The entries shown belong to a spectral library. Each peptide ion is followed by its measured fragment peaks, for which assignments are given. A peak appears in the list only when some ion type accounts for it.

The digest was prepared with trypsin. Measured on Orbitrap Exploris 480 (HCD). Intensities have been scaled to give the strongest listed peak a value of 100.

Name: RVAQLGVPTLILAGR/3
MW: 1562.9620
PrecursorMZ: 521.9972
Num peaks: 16
120.082 33 b2-NH3 2+
175.120 23 y1
303.179 18 y3
313.195 16 b6 2+
416.266 45 y4
420.774 42 y8 2+
455.276 31 b4
529.347 41 y5
568.354 11 b5
625.380 100 b6
642.427 44 y6
696.455 83 a7
724.454 87 b7
743.484 36 y7
822.518 21 y8-H2O
840.536 92 y8
Est. probability: 99%

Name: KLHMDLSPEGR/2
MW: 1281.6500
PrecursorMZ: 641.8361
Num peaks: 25
101.108 6 a1
110.072 32 Imm-H
112.087 6 Imm-R-NH3
129.114 8 Imm-R
175.120 43 y1
232.142 21 y2
251.151 8 internal LH
269.108 13 internal HM
351.257 6 a3
361.244 8 b3-H2O
379.246 14 b3
384.139 6 internal HMD
441.214 5 y4-NH3
458.241 10 y4
521.245 100 y9 2+
545.273 14 y5
577.791 11 y10 2+
578.298 12 y10 2+ 13C
607.310 6 b5-H2O
633.332 13 p-NH3 2+
658.358 40 y6
773.378 38 y7
904.422 70 y8
1041.485 22 y9
1154.573 9 y10
Est. probability: 99%

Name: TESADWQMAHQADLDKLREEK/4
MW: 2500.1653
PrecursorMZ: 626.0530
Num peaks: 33
101.071 10 Imm-Q
102.056 15 Imm-E
104.054 8 Imm-M
110.072 13 Imm-H
129.103 54 y1-H2O
131.082 28 internal SA-CO
141.067 8 internal SA-H2O
147.114 18 y1
159.077 21 internal SA
159.093 25 Imm-W
203.104 100 y3 2+
231.098 42 b2
274.106 17 internal SAD
315.147 8 internal WQ
401.749 13 y6 2+
515.800 16 y8 2+
608.829 11 y10 2+
621.556 14 p-H2O 4+
666.673 14 y16 3+
667.006 26 y16 3+ 13C
674.380 8 y5
705.014 26 y17 3+
741.396 30 y12 2+
757.708 42 y19 3+
776.911 21 y13 2+
833.914 11 y14-NH3 2+
842.436 47 y14 2+
897.456 10 y15-H2O 2+
897.943 14 y15-NH3 2+
906.465 28 y15 2+
999.495 18 y16 2+
1057.021 16 y17 2+
1057.526 30 y17 2+ 13C
Est. probability: 99%

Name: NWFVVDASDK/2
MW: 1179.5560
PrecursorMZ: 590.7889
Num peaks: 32
120.081 17 Imm-F
129.103 11 y1-H2O
130.087 4 y1-NH3
147.114 9 y1
159.077 3 internal AS
159.093 21 Imm-W
219.151 6 internal FV-CO
247.146 8 internal FV
262.142 4 y2
273.136 92 a2
274.107 2 internal DAS
283.122 5 b2-H2O
284.104 11 b2-NH3
301.131 35 b2
306.164 3 internal WF-CO
314.173 2 internal VVD
334.156 3 internal WF
346.215 2 internal FVV
349.174 13 y3
402.200 2 y4-H2O
420.211 24 y4
430.191 2 b3-H2O
431.174 5 b3-NH3
448.201 22 b3
517.228 3 y5-H2O
525.256 4 y9-NH3 2+
535.238 29 y5
582.271 3 p-NH3 2+
616.300 2 y6-H2O
634.308 48 y6
733.377 64 y7
880.446 100 y8
Est. probability: 99%

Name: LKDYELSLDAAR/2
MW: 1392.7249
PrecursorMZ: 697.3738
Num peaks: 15
102.055 5 Imm-E
136.077 12 Imm-Y
175.120 16 y1
201.124 5 internal LS
242.188 14 b2
317.196 17 y3
357.216 17 b3
432.223 6 y4
632.340 34 y6
640.831 31 y11 2+
649.328 6 b5
745.422 45 y7
874.465 27 y8
1037.540 31 y9
1152.559 100 y10
Est. probability: 99%